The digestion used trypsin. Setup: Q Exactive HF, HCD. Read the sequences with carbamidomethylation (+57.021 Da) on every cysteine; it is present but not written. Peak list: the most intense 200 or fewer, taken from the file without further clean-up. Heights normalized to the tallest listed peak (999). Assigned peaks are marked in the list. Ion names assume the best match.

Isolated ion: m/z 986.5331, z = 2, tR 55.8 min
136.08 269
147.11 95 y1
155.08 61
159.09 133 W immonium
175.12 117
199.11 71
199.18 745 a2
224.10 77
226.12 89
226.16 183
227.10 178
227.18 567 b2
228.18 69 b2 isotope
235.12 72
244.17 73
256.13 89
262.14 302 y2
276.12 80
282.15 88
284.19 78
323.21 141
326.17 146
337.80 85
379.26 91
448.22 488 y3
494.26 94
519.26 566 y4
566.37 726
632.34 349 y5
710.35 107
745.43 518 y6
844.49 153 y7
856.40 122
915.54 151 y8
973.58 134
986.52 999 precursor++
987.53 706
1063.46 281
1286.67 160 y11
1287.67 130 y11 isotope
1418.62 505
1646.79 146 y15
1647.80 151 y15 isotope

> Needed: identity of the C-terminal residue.
K (lysine).

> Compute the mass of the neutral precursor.
From (m/z − 1.00728) × 2 we get 1971.052 Da.

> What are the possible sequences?
IIVDSGTNQEAVLLAWDK (90%)